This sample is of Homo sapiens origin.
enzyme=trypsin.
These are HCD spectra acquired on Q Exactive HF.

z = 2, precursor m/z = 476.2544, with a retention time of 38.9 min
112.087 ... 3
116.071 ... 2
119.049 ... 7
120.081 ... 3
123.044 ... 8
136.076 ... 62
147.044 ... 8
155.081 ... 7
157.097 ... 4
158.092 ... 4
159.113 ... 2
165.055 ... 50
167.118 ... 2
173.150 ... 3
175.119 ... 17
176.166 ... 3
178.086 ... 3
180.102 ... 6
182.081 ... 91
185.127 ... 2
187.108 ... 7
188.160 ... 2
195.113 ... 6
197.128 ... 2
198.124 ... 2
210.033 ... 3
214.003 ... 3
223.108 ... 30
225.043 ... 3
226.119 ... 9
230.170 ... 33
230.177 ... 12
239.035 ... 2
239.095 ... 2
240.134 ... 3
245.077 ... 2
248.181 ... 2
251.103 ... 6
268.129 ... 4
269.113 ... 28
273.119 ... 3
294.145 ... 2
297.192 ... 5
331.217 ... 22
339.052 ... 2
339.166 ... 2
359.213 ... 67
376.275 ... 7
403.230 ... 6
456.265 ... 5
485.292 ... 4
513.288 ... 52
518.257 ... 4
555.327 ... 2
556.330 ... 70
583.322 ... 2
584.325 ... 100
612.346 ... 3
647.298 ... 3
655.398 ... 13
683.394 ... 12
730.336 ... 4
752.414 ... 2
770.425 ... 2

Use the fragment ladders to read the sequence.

For the precursor at m/z 476.2544 in charge state 2+, the neutral mass is 950.494 Da.

The b ladder begins at 1.007 (a proton) and is read from the N-terminus:
b1 359.213: +358.206 = E with the terminal +229.16
b2 456.265: +97.052 = P
b3 513.288: +57.023 = G
b4 584.325: +71.037 = A
b5 683.394: +99.069 = V
b6 770.425: +87.031 = S
Last b ion to whole peptide (MH+, less water): 163.07 = Y

The matched peptide reads (+229.16)-EPGAVSY and has a calculated mass of 950.491 Da.

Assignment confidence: 0.99
Peak annotations:
136.08: imm. Y
155.08: int PG
159.11: int VS-CO
182.08: y1
187.11: int VS
226.12: int PGA
230.17: whole tag
251.10: y2-H2O
269.11: y2
331.22: a1
359.21: b1
456.27: b2
485.29: a3
513.29: b3
556.33: a4
584.33: b4
655.40: a5
683.39: b5
752.41: b6-H2O
770.43: b6